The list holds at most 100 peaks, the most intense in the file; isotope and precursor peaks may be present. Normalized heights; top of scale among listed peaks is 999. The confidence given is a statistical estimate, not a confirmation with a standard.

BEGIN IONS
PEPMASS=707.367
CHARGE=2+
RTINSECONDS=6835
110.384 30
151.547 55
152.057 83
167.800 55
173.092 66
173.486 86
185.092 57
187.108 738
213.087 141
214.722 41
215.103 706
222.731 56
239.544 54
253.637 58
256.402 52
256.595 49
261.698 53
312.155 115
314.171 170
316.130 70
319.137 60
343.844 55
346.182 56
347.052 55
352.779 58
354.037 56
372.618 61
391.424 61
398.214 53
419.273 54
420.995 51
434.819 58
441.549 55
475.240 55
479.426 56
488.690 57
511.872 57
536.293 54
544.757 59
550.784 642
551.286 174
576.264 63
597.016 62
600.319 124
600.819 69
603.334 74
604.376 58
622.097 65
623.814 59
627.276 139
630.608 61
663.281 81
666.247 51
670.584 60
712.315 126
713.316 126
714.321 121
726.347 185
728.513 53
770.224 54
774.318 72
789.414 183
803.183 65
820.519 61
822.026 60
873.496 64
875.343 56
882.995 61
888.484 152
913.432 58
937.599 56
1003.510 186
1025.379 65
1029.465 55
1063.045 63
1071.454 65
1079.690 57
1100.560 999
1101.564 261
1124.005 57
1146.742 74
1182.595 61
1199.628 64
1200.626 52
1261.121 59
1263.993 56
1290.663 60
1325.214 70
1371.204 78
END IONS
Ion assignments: [(603.33, "y5"), (789.41, "y6"), (888.48, "y7"), (1003.51, "y8"), (1100.56, "y9"), (550.78, "y9^2"), (1199.63, "y10"), (600.32, "y10^2"), (215.10, "b2"), (314.17, "b3"), (1182.60, "y10-NH3"), (187.11, "a2"), (185.09, "internal PD-CO"), (213.09, "internal PD"), (312.16, "internal VPD"), (316.13, "internal WE"), (627.28, "internal PDVWE"), (726.35, "internal PDVWEV"), (551.29, "y9^2+i"), (600.82, "y10^2+i"), (1101.56, "y9+i"), (1200.63, "y10+i")]
Possible identities:
1. DVVPDVWEVLDK, probability 99%
Modified residues: none | Chemical formula: C65H100N14O21 | Explained intensity: 56% | Bonds covered: 6 of 11 | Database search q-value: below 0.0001 | Observed mass: 1412.719 Da | Order not shown by the fragments: D1-V2, E8-K12

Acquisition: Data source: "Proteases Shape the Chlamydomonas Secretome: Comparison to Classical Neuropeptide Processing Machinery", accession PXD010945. Organism of origin: Chlamydomonas reinhardtii. Conditions of this sample: material: soluble secretome of mating gametes; extract: SDS-PAGE gel slice, tryptic digest. Digestion of the proteins employed trypsin. Recorded on Orbitrap Fusion.